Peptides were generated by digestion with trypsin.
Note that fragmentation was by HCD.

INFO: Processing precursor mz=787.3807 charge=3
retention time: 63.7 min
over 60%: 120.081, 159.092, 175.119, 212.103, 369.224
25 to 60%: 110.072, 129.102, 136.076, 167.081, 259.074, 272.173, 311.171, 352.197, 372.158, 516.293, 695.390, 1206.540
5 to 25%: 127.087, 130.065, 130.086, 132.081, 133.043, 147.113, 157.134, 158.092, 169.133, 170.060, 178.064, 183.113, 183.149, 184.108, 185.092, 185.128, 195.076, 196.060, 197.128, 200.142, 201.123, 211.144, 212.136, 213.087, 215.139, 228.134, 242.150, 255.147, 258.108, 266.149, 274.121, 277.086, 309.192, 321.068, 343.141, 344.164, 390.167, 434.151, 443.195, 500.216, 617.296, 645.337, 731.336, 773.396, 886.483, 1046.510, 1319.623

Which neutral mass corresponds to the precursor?
The m/z less the proton mass (1.00728), all multiplied by 3, is 2359.120 Da.

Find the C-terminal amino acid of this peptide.
Arginine [R].

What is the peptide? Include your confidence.
1. EM[Oxidation]LAGVNPNVIC[Carbamidomethyl]C[Carbamidomethyl]LQEFPPR, probability 99%

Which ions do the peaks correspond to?
y1+ +R = 175.12, y2+ +P = 272.17, y3+ +P = 369.22, y4+ +F = 516.29, y5+ +E = 645.34, y6+ +Q = 773.40, y7+ +L = 886.48, y8+ +C[Carbamidomethyl] = 1046.51, y9+ +C[Carbamidomethyl] = 1206.54, y10+ +I = 1319.62, b2+ +EM[Oxidation] = 277.09, b3+ +L = 390.17, b6+ +AGV = 617.30, b7+ +N = 731.34, y1-NH3+ = 158.09, y2-NH3+ = 255.15, y3-NH3+ = 352.20, b2-CH4SO+ = 213.09, b2-H2O+ = 259.07, b3-H2O+ = 372.16, b4-H2O+ = 443.20, b5-H2O+ = 500.22, int LA-CO = 157.13, int NP-CO = 184.11, int LA = 185.13, int NP = 212.10, int AGV = 228.13, int LQ = 242.15, int QE = 258.11, int IC[Carbamidomethyl] = 274.12, int VNP = 311.17, int C[Carbamidomethyl]C[Carbamidomethyl] = 321.07, int IC[Carbamidomethyl]C[Carbamidomethyl] = 434.15, imm. F = 120.08, imm. C(cam) = 133.04